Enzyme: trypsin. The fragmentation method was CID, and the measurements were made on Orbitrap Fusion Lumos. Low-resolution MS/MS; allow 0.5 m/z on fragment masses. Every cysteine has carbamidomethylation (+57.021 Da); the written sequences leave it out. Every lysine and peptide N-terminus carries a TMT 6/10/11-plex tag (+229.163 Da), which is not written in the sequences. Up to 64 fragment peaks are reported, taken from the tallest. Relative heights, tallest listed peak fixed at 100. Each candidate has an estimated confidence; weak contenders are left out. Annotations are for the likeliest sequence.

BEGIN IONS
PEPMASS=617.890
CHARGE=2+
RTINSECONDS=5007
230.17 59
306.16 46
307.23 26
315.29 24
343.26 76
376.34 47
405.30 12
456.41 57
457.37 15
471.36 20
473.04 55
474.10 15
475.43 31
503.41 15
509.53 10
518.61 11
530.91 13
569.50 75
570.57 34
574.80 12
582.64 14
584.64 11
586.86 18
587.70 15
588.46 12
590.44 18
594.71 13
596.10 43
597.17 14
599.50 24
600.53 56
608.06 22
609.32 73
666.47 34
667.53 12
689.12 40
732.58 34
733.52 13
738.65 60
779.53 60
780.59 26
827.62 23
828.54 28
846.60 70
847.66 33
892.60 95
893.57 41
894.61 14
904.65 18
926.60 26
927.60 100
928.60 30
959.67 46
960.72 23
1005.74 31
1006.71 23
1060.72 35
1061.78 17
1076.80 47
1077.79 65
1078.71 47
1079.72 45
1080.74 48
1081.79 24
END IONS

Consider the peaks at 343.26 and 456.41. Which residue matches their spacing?
The gap is 113.15, which matches leucine or isoleucine (L/I), residue mass 113.08.

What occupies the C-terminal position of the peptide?
It is arginine (R).

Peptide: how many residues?
8 amino acid residues.

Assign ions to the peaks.
315.29 a1
343.26 b1
456.41 b2
457.37 b2 M+1
503.41 y4
569.50 b3
570.57 b3 M+1
609.32 precursor-H2O(2+)
666.47 y5
667.53 y5 M+1
732.58 b4
733.52 b4 M+1
779.53 y6
780.59 y6 M+1
828.54 b5-H2O
846.60 b5
847.66 b5 M+1
892.60 y7
893.57 y7 M+1
959.67 b6
960.72 b6 M+1
1060.72 b7
1061.78 b7 M+1

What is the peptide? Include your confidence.
LLLYNLTR (prob. 99%)

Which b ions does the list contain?
b1, b2, b3, b4, b5, b6 and b7.

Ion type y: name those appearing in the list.
y4, y5, y6 and y7.